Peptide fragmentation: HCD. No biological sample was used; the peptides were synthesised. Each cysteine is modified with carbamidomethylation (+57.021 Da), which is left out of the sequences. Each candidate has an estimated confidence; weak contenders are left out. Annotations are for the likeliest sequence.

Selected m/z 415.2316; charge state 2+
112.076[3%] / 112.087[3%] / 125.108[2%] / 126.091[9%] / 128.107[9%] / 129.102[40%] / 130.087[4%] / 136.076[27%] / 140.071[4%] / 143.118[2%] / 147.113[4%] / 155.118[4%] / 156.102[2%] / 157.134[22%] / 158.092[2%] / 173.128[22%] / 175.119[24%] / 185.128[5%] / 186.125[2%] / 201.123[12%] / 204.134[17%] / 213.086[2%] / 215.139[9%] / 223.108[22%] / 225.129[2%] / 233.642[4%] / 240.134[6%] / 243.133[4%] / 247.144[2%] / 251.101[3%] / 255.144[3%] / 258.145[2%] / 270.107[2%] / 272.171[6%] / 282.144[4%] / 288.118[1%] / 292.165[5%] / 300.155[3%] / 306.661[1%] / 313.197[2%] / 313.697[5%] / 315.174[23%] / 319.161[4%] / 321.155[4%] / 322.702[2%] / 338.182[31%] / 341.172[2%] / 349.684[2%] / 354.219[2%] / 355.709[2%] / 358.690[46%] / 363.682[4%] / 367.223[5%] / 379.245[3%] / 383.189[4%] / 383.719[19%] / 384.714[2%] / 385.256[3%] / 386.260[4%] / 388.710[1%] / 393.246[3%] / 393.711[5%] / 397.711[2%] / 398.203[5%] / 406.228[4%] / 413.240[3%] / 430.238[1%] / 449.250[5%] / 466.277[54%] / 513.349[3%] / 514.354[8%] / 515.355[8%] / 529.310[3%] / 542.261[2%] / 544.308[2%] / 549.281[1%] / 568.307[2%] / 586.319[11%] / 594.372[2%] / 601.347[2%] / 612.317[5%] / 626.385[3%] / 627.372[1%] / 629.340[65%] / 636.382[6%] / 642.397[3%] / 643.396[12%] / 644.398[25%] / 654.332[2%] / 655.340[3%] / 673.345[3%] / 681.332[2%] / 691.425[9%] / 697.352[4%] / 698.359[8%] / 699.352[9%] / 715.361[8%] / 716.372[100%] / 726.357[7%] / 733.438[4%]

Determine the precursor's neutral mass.
828.449 Da, from (m/z − 1.00728) × 2.

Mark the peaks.
y1 at 175.119 | y2 at 338.182 | y3 at 466.277 | y4 at 629.340 | y4²⁺ at 315.174 | y5 at 716.372 | y5²⁺ at 358.690 | b2 at 201.123 | b5 at 655.340 | y1-NH3 at 158.092 | y2-NH3 at 321.155 | y3-NH3 at 449.250 | y4-NH3 at 612.317 | y4-NH3²⁺ at 306.661 | y5-H2O at 698.359 | y5-NH3 at 699.352 | y5-H2O²⁺ at 349.684 | a2 at 173.128 | precursor-H2O²⁺ at 406.228 | internal-SY-CO at 223.108 | internal-SY at 251.101 | internal-YK at 292.165 | internal-SYKY at 542.261 | imm R-NH3 at 112.087 | imm Y at 136.076

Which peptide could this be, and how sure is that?
LSYKYR (prob. 98%)

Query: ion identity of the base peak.
The signal at m/z 716.372 is annotated y5: the last 5 residues (SYKYR), charge 1+.

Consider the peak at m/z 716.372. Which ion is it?
The ion at m/z 716.372 is y5, corresponding to the last 5 residues (SYKYR), charge 1+.